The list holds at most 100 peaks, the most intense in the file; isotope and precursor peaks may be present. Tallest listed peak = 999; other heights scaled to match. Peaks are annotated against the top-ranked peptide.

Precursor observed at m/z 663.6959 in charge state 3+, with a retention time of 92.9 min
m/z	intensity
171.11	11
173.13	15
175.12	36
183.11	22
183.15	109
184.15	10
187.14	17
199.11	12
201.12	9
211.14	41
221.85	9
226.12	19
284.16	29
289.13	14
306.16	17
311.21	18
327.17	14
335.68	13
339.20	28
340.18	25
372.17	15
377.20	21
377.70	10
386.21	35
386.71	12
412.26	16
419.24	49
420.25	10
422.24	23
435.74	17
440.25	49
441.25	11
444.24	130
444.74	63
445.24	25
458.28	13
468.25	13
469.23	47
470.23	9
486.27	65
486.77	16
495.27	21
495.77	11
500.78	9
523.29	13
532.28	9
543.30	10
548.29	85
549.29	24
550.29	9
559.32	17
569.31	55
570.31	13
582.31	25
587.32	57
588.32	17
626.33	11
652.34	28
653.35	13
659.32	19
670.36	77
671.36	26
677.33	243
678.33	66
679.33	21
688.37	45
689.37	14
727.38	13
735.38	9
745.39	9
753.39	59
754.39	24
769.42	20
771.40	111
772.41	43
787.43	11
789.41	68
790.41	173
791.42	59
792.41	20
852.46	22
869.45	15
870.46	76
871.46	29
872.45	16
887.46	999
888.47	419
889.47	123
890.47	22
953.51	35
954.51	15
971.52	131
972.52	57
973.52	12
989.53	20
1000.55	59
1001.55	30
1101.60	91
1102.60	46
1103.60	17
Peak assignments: 175.12 (y_1 +R); 306.16 (y_2 +M); 419.24 (y_3 +I); 548.29 (y_4 +E); 677.33 (y_5 +E); 790.41 (y_6 +I); 887.46 (y_7 +P); 444.24 (y_7++); 1000.55 (y_8 +L); 500.78 (y_8++); 1101.60 (y_9 +T); 199.11 (b_2 +TP); 327.17 (b_4 +AG); 440.25 (b_5 +L); 587.32 (b_6 +F); 688.37 (b_7 +T); 789.41 (b_8 +T); 989.53 (b_10 +VT); 289.13 (y_2-NH3); 659.32 (y_5-H2O); 869.45 (y_7-H2O); 422.24 (b_5-H2O); 569.31 (b_6-H2O); 670.36 (b_7-H2O); 771.40 (b_8-H2O); 971.52 (b_10-H2O); 171.11 (a_2); 412.26 (a_5); 559.32 (a_6); 173.13 (int(TV-CO)); 183.11 (int(TV-H2O)); 183.15 (int(LP-CO)); 201.12 (int(TV)); 211.14 (int(LP)); 226.12 (int(PAG)); 339.20 (int(PAGL)); 340.18 (int(PIE)); 372.17 (int(IEE)); 469.23 (int(PIEE)); 582.31 (int(PIEEI)); 184.15 (int(LP-CO) isotope); 420.25 (y_3 isotope); 444.74 (y_7++ isotope); 445.24 (y_7++ 2nd isotope); 470.23 (int(PIEE) isotope); 549.29 (y_4 isotope); 550.29 (y_4 2nd isotope); 570.31 (b_6-H2O isotope); 588.32 (b_6 isotope); 671.36 (b_7-H2O isotope); 678.33 (y_5 isotope); 679.33 (y_5 2nd isotope); 689.37 (b_7 isotope); 772.41 (b_8-H2O isotope); 791.42 (y_6 isotope); 792.41 (y_6 2nd isotope); 888.47 (y_7 isotope); 889.47 (y_7 2nd isotope); 890.47 (y_7 3rd isotope); 972.52 (b_10-H2O isotope); 973.52 (b_10-H2O 2nd isotope); 1001.55 (y_8 isotope); 1102.60 (y_9 isotope); 1103.60 (y_9 2nd isotope)
Peptide: TPAGLFTTVTLPIEEIMR (99%)
Modifications: none | Elemental formula: C90H149N21O27S | Calculated monoisotopic mass: 1988.0652 Da | Precursor error: +0.3 ppm | Explained intensity: 85% | Backbone bonds with an ion: 15 of 17 | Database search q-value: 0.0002 | Source protein: Putative lipoprotein (PBR_1938, D8DWB0) | Protein's organism: Segatella baroniae

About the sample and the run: The sample was taken from Segatella baroniae B14. The sample: strain: B14; material: cells; medium: M2-B. Peptides were generated by digestion with trypsin. Measured on Q Exactive HF (HCD).